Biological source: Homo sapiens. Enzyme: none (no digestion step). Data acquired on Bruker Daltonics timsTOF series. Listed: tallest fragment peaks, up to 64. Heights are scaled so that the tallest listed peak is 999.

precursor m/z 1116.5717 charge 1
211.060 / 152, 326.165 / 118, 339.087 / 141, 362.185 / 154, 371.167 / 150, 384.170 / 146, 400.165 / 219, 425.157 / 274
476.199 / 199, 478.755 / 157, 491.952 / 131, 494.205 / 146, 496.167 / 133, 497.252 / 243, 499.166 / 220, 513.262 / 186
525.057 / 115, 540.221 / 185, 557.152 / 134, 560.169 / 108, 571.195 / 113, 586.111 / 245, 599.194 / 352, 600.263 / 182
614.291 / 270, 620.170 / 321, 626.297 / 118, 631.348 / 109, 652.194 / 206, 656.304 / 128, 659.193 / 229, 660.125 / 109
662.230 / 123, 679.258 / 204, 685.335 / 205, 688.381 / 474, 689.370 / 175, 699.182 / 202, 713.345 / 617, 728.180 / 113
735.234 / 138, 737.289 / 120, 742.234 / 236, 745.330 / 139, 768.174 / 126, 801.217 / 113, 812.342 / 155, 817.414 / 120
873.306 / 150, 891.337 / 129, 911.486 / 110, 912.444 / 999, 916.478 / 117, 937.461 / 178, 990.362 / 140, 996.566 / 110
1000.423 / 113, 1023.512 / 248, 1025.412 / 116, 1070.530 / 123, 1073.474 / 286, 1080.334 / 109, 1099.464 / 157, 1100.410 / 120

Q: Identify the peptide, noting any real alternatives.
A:
* AEVEGAGVKAW, 0.99

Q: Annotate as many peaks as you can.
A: y6 = 631.348, y7 = 688.381, y8 = 817.414, y9 = 916.478, b7 = 614.291, b8 = 713.345, b10 = 912.444

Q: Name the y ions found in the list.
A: y6, y7, y8 and y9.